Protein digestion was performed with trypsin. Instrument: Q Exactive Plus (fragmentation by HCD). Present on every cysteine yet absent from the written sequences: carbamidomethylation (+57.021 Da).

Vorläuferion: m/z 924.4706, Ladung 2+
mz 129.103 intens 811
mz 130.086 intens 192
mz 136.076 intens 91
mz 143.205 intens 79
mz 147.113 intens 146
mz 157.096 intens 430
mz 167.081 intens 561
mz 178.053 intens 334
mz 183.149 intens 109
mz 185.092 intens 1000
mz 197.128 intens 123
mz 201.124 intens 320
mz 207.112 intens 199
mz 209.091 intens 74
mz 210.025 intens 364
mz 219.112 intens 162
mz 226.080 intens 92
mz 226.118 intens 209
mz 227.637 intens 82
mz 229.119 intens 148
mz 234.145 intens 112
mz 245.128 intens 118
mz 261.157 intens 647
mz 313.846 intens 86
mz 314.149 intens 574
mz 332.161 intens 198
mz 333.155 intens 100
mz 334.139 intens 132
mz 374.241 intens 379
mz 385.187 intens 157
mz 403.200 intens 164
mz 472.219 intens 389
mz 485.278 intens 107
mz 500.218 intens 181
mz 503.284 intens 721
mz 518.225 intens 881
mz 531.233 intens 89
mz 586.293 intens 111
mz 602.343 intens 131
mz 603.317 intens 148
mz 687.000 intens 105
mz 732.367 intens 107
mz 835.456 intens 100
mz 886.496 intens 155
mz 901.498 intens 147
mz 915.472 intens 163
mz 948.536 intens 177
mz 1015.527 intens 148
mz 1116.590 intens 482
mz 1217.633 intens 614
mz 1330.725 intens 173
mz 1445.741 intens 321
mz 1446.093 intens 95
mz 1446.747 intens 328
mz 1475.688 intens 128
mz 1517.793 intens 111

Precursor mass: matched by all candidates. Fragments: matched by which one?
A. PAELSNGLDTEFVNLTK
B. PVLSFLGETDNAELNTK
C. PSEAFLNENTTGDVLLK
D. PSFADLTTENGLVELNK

It is D, PSFADLTTENGLVELNK. b and y ions with a match: 1 for A, 2 for B, 3 for C and 16 for D.

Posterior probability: 99%
Labelled peaks:
- 147.113: y1+
- 261.157: y2+
- 374.241: y3+
- 503.284: y4+
- 602.343: y5+
- 886.496: y8+
- 1015.527: y9+
- 1116.590: y10+
- 1217.633: y11+
- 1330.725: y12+
- 1445.741: y13+
- 185.092: b2+
- 332.161: b3+
- 403.200: b4+
- 518.225: b5+
- 732.367: b7+
- 129.103: y1-H2O+
- 130.086: y1-NH3+
- 485.278: y4-H2O+
- 167.081: b2-H2O+
- 314.149: b3-H2O+
- 385.187: b4-H2O+
- 500.218: b5-H2O+
- 157.096: a2+
- 915.472: prec-H2O++
- 201.124: DL-CO internal
- 219.112: FA internal
- 229.119: DL internal
- 334.139: FAD internal
- 1446.747: y13+ 13C